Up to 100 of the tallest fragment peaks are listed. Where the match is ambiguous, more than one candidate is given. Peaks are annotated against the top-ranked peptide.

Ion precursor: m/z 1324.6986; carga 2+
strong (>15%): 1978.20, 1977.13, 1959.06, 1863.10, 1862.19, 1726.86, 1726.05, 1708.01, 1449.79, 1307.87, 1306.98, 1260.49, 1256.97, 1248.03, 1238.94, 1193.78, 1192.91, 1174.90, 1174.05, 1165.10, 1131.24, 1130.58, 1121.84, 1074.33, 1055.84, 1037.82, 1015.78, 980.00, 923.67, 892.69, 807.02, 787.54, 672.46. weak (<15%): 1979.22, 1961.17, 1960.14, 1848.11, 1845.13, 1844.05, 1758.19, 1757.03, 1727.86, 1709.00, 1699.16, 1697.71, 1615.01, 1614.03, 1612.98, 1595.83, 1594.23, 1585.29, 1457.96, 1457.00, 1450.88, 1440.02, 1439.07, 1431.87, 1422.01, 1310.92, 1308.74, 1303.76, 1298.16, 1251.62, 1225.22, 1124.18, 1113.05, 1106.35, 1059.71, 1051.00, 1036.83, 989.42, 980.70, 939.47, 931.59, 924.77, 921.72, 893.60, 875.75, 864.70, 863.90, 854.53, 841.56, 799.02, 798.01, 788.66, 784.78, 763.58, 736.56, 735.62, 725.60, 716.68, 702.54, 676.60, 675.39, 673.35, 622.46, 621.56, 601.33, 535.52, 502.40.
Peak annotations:
- y4, 502.40
- y5 +V, 601.33
- y6 +A, 672.46
- y7 +D, 787.54
- y8 +K[+8.0142], 923.67
- y9 +L, 1036.83
- y12 +EQY, 1457.00
- y14 +YH, 1757.03
- y21++, 1260.49
- b6, 676.60
- b7 +S, 763.58
- b8 +E, 892.69
- b9 +Y, 1055.84
- b10 +H, 1192.91
- b12 +EQ, 1449.79
- b12++, 725.60
- b13 +Y, 1612.98
- b13++, 807.02
- b14 +L, 1726.05
- b15 +K[+8.0142], 1862.19
- b16 +D, 1977.13
- b18++ +AV, 1074.33
- b19++ +L, 1130.58
- b21++ +SF, 1248.03
- y11-NH3, 1310.92
- y12-H2O, 1439.07
- y12-NH3, 1440.02
- b8-NH3, 875.75
- b9-H2O, 1037.82
- b11-H2O, 1303.76
- b12-H2O, 1431.87
- b13-NH3, 1595.83
- b14-H2O, 1708.01
- b15-H2O, 1844.05
- b16-H2O, 1959.06
- a7, 735.62
- y6 13C, 673.35
- y7 13C, 788.66
- b8 13C, 893.60
- y8 13C, 924.77
- b12 13C, 1450.88
- y12 13C, 1457.96
- b13 13C, 1614.03
- b14-H2O 13C, 1709.00
- b14 13C, 1726.86
- y14 13C, 1758.19
- b15-H2O 13C, 1845.13
- b15 13C, 1863.10
- b16-H2O 13C, 1960.14
- b16 13C, 1978.20
ID: EGLPLR[+10.0083]SEYHEQYLK[+8.0142]DAVLSFK[+8.0142] (confidence 0.99)
Mods: a heavy SILAC label on R6, a heavy SILAC label on K15 and a heavy SILAC label on K22; Formula: C102[13C]18H184N22[15N]8O36; Mass error: -1.1 ppm; Cleavages seen: 15 of 21; Organism: Staphylococcus aureus; Measured neutral mass: 2647.383 Da; Residues the ladder does not order: G2-R6, E11-Q12, S20-F21

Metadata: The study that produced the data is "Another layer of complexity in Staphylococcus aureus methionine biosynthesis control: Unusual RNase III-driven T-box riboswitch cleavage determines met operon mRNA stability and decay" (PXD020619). Species: Staphylococcus aureus subsp. aureus str. Newman. Sample details: strain: Newman; material: cells; medium: chemically defined medium without methionine; treatment: methionine addition after methionine deprivation; dose: 10 mM methionine. Enzymatic digestion was performed using trypsin. Fragment m/z values are accurate only to about 0.5.